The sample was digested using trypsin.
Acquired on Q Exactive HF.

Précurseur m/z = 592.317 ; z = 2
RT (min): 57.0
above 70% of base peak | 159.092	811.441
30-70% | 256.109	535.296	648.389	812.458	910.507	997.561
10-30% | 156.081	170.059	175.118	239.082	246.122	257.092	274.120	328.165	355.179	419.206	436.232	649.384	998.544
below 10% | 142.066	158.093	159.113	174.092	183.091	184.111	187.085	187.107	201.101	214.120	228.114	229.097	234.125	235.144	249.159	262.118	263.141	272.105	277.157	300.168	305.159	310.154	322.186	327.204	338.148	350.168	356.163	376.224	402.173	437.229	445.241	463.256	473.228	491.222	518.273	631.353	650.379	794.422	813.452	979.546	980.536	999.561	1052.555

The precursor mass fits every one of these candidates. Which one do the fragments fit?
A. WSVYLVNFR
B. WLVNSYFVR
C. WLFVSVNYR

WSVYLVNFR, listed as A. Match counts for b and y ions: 9 for A, 3 for B and 3 for C.

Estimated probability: 99%
Matched peaks:
158.09,y1-NH3
159.09,imm(W)
159.11,internal SV-CO
175.12,y1
187.11,internal SV
214.12,internal VN
234.13,internal NF-CO
246.12,a2
249.16,internal YL-CO
256.11,b2-H2O
262.12,internal NF
274.12,b2
277.16,internal YL
305.16,y2-NH3
322.19,y2
327.20,internal LVN
350.17,internal SVY
355.18,b3-H2O
376.22,internal VYL
419.21,y3-NH3
436.23,y3
463.26,internal SVYL
518.27,y4-NH3
535.30,y4
631.35,y5-NH3
648.39,y5
794.42,y6-NH3
811.44,y6
910.51,y7
979.55,y8-H2O
980.54,y8-NH3
997.56,y8